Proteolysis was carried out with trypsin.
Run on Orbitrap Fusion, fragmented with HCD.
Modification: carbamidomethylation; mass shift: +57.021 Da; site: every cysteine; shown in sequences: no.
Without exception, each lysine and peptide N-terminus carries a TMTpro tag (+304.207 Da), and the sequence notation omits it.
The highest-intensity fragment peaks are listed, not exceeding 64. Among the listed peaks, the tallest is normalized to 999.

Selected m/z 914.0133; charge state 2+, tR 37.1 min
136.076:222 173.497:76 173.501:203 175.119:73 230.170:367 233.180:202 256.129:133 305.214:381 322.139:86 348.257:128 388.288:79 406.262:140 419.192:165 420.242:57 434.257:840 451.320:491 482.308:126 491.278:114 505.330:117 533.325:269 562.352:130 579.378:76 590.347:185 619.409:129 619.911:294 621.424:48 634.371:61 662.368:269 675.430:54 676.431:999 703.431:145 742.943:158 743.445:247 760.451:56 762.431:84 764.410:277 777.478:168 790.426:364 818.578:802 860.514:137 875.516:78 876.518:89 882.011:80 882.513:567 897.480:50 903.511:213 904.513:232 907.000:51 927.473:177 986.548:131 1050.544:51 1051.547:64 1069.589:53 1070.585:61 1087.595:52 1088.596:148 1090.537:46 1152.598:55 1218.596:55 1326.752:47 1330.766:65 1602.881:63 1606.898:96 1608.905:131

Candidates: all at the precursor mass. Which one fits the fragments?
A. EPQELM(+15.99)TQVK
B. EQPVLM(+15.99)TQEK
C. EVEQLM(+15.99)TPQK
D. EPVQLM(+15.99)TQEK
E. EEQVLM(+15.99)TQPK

Final answer: C, EVEQLM(+15.99)TPQK. Matched b and y ion counts: 2 for A, 3 for B, 10 for C, 3 for D and 7 for E.

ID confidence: firm, 99%
Assigned peaks: 305.214 (whole tag); 406.262 (a1); 434.257 (b1); 451.320 (y1); 505.330 (a2); 533.325 (b2); 562.352 (y2-NH3); 579.378 (y2); 634.371 (a3); 662.368 (b3); 676.431 (y3); 760.451 (y4-NH3); 762.431 (a4); 777.478 (y4); 790.426 (b4); 860.514 (y5-CH4SO); 875.516 (a5); 882.011 (precursor-CH4SO++); 903.511 (b5); 904.513 (b5 isotope); 986.548 (b6-CH4SO); 1050.544 (b6); 1051.547 (b6 isotope); 1087.595 (b7-CH4SO)